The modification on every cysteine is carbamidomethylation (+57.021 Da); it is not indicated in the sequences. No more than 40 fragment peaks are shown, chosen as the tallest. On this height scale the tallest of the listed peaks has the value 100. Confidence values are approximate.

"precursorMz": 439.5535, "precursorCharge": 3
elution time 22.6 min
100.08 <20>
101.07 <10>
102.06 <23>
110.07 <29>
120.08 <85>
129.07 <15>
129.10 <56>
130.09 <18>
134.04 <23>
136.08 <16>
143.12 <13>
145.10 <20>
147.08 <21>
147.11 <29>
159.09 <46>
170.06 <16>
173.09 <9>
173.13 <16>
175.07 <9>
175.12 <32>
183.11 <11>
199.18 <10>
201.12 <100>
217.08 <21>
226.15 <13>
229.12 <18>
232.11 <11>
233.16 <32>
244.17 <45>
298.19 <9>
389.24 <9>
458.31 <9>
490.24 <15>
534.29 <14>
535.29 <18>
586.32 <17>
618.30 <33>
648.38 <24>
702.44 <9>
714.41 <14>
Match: ATDEWKDLNPK (confident)
Mods: none; Error: -1.6 ppm; Cleavages seen: 5 of 10; Protein: Non lysosomal glucosylceramidase (EmuJ_000876700, A0A068YFZ6); Measured neutral mass: 1315.639 Da
Explained peaks: 102.06 imm. E, 129.10 y1-H2O, 130.09 y1-NH3, 145.10 a2, 147.11 y1, 159.09 imm. W, 173.09 b2, 226.15 y2-H2O, 244.17 y2, 586.32 y5, 714.41 y6

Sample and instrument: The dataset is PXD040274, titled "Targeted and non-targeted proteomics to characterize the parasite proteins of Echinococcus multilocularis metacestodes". This sample is of Echinococcus multilocularis origin. Sample details: material: metacestode vesicle tissue; method: nanoLC C18, Q Exactive, data-dependent label-free. Digestion: trypsin. How were the ions fragmented? By HCD.